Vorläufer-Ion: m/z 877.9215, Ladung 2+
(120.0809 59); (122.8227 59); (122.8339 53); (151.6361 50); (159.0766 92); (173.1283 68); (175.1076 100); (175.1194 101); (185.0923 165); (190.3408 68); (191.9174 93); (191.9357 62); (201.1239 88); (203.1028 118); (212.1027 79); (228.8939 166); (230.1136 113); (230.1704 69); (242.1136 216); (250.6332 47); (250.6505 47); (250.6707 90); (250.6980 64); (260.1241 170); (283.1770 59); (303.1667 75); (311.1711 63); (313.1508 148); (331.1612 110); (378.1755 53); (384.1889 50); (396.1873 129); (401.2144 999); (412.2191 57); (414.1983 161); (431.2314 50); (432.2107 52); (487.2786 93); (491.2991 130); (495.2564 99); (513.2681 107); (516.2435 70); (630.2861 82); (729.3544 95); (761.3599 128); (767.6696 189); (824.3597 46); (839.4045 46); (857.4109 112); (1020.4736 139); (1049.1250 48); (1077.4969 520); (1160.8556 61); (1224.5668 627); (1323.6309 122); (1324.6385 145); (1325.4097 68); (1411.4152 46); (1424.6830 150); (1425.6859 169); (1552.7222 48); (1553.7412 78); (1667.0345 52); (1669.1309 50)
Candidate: TTGATVFGYQVNDPER
Probability: 99%
Modifications: none
Monoisotopic mass: 1753.8271 Da
Precursor error: +0.8 ppm
Intensity explained: 69%
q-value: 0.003
Residues the ladder does not order: P14-E15
Peak labels: immonium F = 120.0809; TG internal = 159.0766; TV-CO internal = 173.1283; a2 = 175.1076; y1 = 175.1194; b2-H2O = 185.0923; TV internal = 201.1239; b2 = 203.1028; TGA-H2O internal = 212.1027; TGA internal = 230.1136; b3-H2O = 242.1136; b3 = 260.1241; a4 = 303.1667; b4-H2O = 313.1508; b4 = 331.1612; y3-NH3 = 384.1889; y3 = 401.2144; b5-H2O = 414.1983; b5 = 432.2107; b6-H2O = 513.2681; y4 = 516.2435; y5 = 630.2861; y6 = 729.3544; y7-H2O = 839.4045; y7 = 857.4109; y8 = 1020.4736; y9 = 1077.4969; y10 = 1224.5668; y11 = 1323.6309; y11 isotope = 1324.6385; y12 = 1424.6830; y12 isotope = 1425.6859

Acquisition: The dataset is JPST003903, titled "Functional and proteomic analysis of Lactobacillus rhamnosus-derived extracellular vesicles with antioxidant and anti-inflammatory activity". The sample is from Lacticaseibacillus rhamnosus. Recorded for this sample: strain: BS-Pro-8 (KCTC 15876BP); material: bacterial vesicles (extracellular vesicles and cell-derived vesicles, pooled); method: TMT 6-plex, nano-LC C18, Orbitrap Exploris 480; tmt channels: extracellular vesicles and cell-derived vesicles. Cleavage enzyme: trypsin. Fragmentation method: HCD.